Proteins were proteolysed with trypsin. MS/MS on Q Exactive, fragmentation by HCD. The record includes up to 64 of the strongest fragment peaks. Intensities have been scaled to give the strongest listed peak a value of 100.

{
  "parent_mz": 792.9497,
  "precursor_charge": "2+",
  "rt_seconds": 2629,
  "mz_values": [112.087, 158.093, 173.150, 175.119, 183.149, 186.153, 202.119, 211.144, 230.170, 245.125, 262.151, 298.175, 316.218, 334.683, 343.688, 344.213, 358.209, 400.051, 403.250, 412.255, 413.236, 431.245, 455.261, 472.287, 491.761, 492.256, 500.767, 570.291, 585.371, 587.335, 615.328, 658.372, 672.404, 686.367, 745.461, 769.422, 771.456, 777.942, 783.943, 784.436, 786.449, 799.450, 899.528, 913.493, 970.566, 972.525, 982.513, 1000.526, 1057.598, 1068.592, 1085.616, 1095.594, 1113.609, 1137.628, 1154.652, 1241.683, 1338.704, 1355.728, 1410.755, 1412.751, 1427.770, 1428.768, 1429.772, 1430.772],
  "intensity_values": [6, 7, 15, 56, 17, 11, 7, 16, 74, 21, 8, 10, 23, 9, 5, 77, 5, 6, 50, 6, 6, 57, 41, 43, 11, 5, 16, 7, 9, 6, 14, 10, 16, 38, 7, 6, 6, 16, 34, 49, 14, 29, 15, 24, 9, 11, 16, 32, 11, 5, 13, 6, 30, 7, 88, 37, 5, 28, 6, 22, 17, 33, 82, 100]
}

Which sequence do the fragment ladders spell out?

With a charge of 2+, the precursor at m/z 792.9497 amounts to 1583.885 Da as a neutral molecule.

We read the y series from the C-terminus, starting from water plus a proton (19.018):
y1 175.119: +156.101 = R
y2 262.151: +87.032 = S
y4 472.287: +210.136 = tentatively L/I + P, order unknown
y5 585.371: +113.084 = L/I
y6 672.404: +87.033 = S
y7 786.449: +114.045 = N
y8 899.528: +113.079 = L/I
y9 970.566: +71.038 = A
y10 1057.598: +87.032 = S
y11 1154.652: +97.054 = P
y12 1241.683: +87.031 = S
Gap between the last y ion and the whole peptide (MH+): 343.21 = N with the terminal +229.16

Series: b; read from: N-terminus; start: a proton (1.007):
b1 344.213: +343.206 = N with the terminal +229.16
b2 431.245: +87.032 = S
b4 615.328: +184.083 = tentatively P + S, order unknown
b5 686.367: +71.039 = A
b6 799.450: +113.083 = L/I
b7 913.493: +114.043 = N
b8 1000.526: +87.033 = S
b9 1113.609: +113.083 = L/I

That gives (tmt)-NSPSALNSL[210.136]SR; these steps do not settle the rest. I and L are not distinguished.

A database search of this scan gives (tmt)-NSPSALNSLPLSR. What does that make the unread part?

210.136: PL, 210.137 by calculation
Whole peptide: calculated 1583.883 Da, measured 1583.885.

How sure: 99%
Labelled peaks: {"1154.652": "y11", "344.213": "b1", "230.170": "cleaved tag", "431.245": "b2", "175.119": "y1", "403.250": "a2", "784.436": "p-NH3^2", "472.287": "y4", "455.261": "y4-NH3", "686.367": "b5", "1241.683": "y12", "783.943": "p-H2O^2", "1000.526": "b8", "1113.609": "b9", "799.450": "b6", "913.493": "b7", "316.218": "a1", "245.125": "y2-NH3", "183.149": "internal-LP-CO", "211.144": "internal-LP", "982.513": "b8-H2O", "672.404": "y6", "899.528": "y8", "786.449": "y7", "615.328": "b4", "1085.616": "a9", "972.525": "a8", "1057.598": "y10", "658.372": "a5", "298.175": "internal-SLP", "585.371": "y5", "970.566": "y9", "262.151": "y2", "158.093": "y1-NH3", "1137.628": "y11-NH3", "570.291": "internal-PSALNS", "1095.594": "b9-H2O", "112.087": "Imm-R-NH3", "587.335": "a4", "771.456": "a6", "769.422": "y7-NH3", "413.236": "b2-H2O", "358.209": "y3-NH3"}